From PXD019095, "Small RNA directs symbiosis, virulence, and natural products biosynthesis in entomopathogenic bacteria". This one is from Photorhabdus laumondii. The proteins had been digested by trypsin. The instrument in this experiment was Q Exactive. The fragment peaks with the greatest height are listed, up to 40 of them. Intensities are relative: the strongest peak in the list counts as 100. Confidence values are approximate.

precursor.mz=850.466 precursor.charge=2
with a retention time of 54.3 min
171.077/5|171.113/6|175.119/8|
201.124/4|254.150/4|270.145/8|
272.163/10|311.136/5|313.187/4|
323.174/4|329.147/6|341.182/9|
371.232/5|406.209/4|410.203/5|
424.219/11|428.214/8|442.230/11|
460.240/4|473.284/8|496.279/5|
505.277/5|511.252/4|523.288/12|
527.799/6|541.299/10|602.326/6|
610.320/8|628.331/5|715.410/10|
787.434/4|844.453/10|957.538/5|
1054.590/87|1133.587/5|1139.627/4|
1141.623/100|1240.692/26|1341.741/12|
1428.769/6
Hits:
1. LGTSTVSPIELENAIR | 99%
Mods: none
Chemical formula: C73H126N20O26
Cleavages seen: 11 of 15
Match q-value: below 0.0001
Measured neutral mass: 1698.917 Da
Assigned peaks:
1141.623 → y10
1054.590 → y9
1240.692 → y11
442.230 → b5-H2O
715.410 → y6
844.453 → y7
541.299 → b6-H2O
272.163 → b3
341.182 → b4-H2O
428.214 → LENA internal
175.119 → y1
473.284 → y4
171.113 → b2
602.326 → y5
527.799 → y9++
1428.769 → y13
628.331 → b7-H2O
957.538 → y8
460.240 → b5
254.150 → b3-H2O
201.124 → TV internal